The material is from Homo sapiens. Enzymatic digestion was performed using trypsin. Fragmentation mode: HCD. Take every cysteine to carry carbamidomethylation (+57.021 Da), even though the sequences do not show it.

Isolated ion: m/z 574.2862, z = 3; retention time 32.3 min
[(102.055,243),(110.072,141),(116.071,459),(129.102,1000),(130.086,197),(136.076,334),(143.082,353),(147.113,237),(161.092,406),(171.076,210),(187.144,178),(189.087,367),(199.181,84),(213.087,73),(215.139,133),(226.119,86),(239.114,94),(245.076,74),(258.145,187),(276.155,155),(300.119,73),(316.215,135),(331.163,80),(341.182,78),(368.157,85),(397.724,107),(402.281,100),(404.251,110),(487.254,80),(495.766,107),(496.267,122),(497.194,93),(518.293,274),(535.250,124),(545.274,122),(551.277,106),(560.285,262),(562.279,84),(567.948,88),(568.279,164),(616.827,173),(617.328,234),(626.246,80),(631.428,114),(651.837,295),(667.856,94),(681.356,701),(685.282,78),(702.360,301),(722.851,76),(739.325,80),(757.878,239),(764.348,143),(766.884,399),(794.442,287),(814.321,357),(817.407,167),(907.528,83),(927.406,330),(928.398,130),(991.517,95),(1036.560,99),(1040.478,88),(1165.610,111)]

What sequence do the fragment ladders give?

Precursor: m/z 574.2862; charge: 3+; neutral mass: 1719.837 Da.

y ions: C-terminus first, starting mass water plus a proton (19.018):
y1 147.113: +128.095 = K
y2 276.155: +129.042 = E
y3 404.251: +128.096 = K
y4 518.293: +114.042 = N
y5 681.356: +163.063 = Y
y6 794.442: +113.086 = L/I
y7 907.528: +113.086 = L/I
y8 1036.560: +129.032 = E
y9 1165.610: +129.050 = E
Gap between the last y ion and the whole peptide (MH+): 555.23 = an unresolved gap

Series: b; read from: N-terminus; start: a proton (1.007):
b2 189.087: +188.080 = a gap (could be G + M, or S + T, in either order)
b 685.282: +496.195 = an unresolved gap
b 814.321: +129.039 = E
b 927.406: +113.085 = L/I

From b 189.087, y 1165.610 and the neutral mass: 367.15 = an unresolved gap

Reading, N- to C-terminus: [188.080 Da][367.15 Da]EELLYNKEK (unresolved stretches are given as masses). Leu and Ile weigh the same, so both are written L.

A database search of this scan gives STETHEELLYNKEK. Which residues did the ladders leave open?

ST accounts for the 188.080 gap (calc. 188.080).
ETH accounts for the 367.15 gap (calc. 367.149).
Whole peptide: calculated 1719.832 Da, measured 1719.837.

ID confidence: 99%
Peak annotations: 147.113 (y1) | 276.155 (y2) | 404.251 (y3) | 518.293 (y4) | 681.356 (y5) | 341.182 (y5++) | 794.442 (y6) | 397.724 (y6++) | 907.528 (y7) | 1036.560 (y8) | 1165.610 (y9) | 651.837 (y10++) | 702.360 (y11++) | 766.884 (y12++) | 817.407 (y13++) | 545.274 (y13+++) | 189.087 (b2) | 685.282 (b6) | 814.321 (b7) | 927.406 (b8) | 129.102 (y1-H2O) | 130.086 (y1-NH3) | 258.145 (y2-H2O) | 757.878 (y12-H2O++) | 171.076 (b2-H2O) | 300.119 (b3-H2O) | 161.092 (a2) | 568.279 (p-H2O+++) | 239.114 (internal TH) | 368.157 (internal ETH) | 535.250 (internal YNKE) | 102.055 (Imm-E) | 110.072 (Imm-H) | 136.076 (Imm-Y)